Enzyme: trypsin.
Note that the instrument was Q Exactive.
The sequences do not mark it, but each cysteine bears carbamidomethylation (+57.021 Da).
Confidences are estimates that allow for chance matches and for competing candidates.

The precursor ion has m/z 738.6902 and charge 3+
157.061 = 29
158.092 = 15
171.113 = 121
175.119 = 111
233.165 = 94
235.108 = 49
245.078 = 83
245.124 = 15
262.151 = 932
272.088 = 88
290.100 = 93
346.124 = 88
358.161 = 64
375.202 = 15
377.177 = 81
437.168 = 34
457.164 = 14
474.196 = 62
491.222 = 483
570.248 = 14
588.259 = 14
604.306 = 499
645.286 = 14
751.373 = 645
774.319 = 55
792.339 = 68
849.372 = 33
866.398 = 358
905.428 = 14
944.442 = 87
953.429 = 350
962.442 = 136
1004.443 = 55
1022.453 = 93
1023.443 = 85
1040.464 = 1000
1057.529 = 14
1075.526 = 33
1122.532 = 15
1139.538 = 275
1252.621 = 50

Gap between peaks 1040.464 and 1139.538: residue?
Observed 99.074, residue mass 99.068, matched to valine (V).

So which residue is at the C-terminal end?
Arginine (R).

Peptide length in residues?
The peptide is 20 residues long.

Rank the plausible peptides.
GILGFTEDELVSSDFINDSR
Estimated probability: 99%

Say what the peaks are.
  175.119 y1
  262.151 y2
  377.177 y3
  491.222 y4
  604.306 y5
  751.373 y6
  866.398 y7
  953.429 y8
  1040.464 y9
  1139.538 y10
  1252.621 y11
  171.113 b2
  962.442 b9
  1075.526 b10
  158.092 y1-NH3
  245.124 y2-NH3
  474.196 y4-NH3
  849.372 y7-NH3
  1022.453 y9-H2O
  1023.443 y9-NH3
  944.442 b9-H2O
  1057.529 b10-H2O
  245.078 ED internal
  272.088 SSD-H2O internal
  290.100 SSD internal
  346.124 TED internal
  358.161 DEL internal
  375.202 FIN internal
  437.168 SSDF internal

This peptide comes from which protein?
Glyceraldehyde-3-phosphate dehydrogenase (LMXM_29_2980, E9B170), residues 288 to 307.